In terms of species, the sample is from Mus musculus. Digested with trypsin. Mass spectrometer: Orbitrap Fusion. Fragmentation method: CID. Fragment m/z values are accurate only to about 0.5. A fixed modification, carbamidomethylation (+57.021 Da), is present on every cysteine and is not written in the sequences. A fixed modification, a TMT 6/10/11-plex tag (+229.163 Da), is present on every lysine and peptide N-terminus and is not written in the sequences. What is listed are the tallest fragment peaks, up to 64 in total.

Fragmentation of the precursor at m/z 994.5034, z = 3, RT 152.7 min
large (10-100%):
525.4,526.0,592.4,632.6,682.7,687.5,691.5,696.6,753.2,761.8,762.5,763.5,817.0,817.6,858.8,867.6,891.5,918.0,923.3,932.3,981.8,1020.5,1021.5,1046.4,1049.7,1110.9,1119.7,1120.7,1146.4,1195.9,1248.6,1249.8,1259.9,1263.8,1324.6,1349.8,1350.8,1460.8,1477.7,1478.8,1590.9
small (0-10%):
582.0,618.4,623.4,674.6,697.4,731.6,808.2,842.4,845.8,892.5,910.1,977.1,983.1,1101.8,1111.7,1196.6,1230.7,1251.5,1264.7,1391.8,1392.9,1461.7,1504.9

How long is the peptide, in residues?
21 residues in total.

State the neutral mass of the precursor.
2980.488 Da, found by subtracting 1.00728 from the m/z and multiplying the difference by 3.

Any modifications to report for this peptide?
No modification to report.

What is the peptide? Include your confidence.
KMESDLTQLQTEVEEAVQECR (99%)

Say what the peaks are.
525.4	b(5)++
582.0	b(6)++
592.4	y(4)
632.6	b(7)++
691.5	y(5)
696.6	b(8)++
753.2	b(9)++
762.5	y(6)
763.5	y(6) M+1
808.2	b(10)-H2O++
817.0	b(10)++
858.8	b(11)-H2O++
867.6	b(11)++
891.5	y(7)
892.5	y(7) M+1
923.3	b(12)-H2O++
932.3	b(12)++
981.8	b(13)++
1020.5	y(8)
1021.5	y(8) M+1
1046.4	b(14)++
1049.7	b(5)
1110.9	b(15)++
1119.7	y(9)
1120.7	y(9) M+1
1146.4	b(16)++
1195.9	b(17)++
1230.7	y(10)-H2O
1248.6	y(10)
1259.9	b(18)++
1263.8	b(7)
1264.7	b(7) M+1
1324.6	b(19)++
1349.8	y(11)
1350.8	y(11) M+1
1391.8	b(8)
1392.9	b(8) M+1
1460.8	y(12)-NH3
1461.7	y(12)-NH3 M+1
1477.7	y(12)
1478.8	y(12) M+1
1504.9	b(9)
1590.9	y(13)

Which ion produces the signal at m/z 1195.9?
The peak at m/z 1195.9 is b(17)++: the first 17 residues (KMESDLTQLQTEVEEAV), charge 2+.